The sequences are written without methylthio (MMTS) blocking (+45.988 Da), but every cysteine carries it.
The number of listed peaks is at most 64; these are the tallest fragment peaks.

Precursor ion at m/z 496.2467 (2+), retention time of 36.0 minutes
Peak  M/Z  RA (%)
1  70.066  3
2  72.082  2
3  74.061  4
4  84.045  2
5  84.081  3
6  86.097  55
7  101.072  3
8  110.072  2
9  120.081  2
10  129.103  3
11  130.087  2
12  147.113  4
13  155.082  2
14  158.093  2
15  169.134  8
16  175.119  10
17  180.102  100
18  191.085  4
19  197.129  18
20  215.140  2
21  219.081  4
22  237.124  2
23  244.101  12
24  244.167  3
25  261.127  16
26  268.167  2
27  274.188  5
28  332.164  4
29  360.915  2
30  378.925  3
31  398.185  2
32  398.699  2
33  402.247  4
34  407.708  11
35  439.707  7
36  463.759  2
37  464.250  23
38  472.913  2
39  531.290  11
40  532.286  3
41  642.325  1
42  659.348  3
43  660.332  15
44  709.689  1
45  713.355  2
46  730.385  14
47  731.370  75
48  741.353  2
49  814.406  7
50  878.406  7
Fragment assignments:
y1+: 175.12
y2+: 274.19
y3+: 402.25
y4+: 531.29
y5+: 660.33
y6+: 731.37
y7+: 878.41
y7++: 439.71
b2+: 261.13
b3+: 332.16
y1-NH3+: 158.09
y5-H2O+: 642.33
y6-H2O+: 713.36
y7-CH4SO+: 814.41
y7-CH4SO++: 407.71
b2-CH4SO+: 197.13
b3-CH4SO+: 268.17
p-CH4SO++: 464.25
M[Oxidation]A-CO internal: 191.09
M[Oxidation]A internal: 219.08
V immonium: 72.08
E-H2O immonium: 84.05
L/I immonium: 86.10
Q immonium: 101.07
Candidate: LM[Oxidation]AQ[Deamidated]EQVR - firm, 99%
Intensity explained: 61%; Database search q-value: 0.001; Protein match: PHD finger protein 3 (PHF3, Q92576); Organism: Homo sapiens; Measured neutral mass: 990.479 Da

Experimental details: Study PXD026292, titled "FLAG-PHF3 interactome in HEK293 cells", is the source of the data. Organism: Homo sapiens. The study identifies PHF3 as a reader of the phosphorylated RNA polymerase II C-terminal domain and a regulator of transcription and mRNA stability. This dataset maps the PHF3 interactome: FLAG-tagged PHF3 was transiently expressed in HEK293T cells and immunoprecipitated with anti-FLAG beads, with empty-vector immunoprecipitations as controls, across several independent experiments. Experimental condition: strain: HEK293T; material: cells (anti-FLAG immunoprecipitate); time: 48 h after transfection. Proteins were proteolysed with trypsin. The fragmentation method was HCD, and the measurements were made on Q Exactive.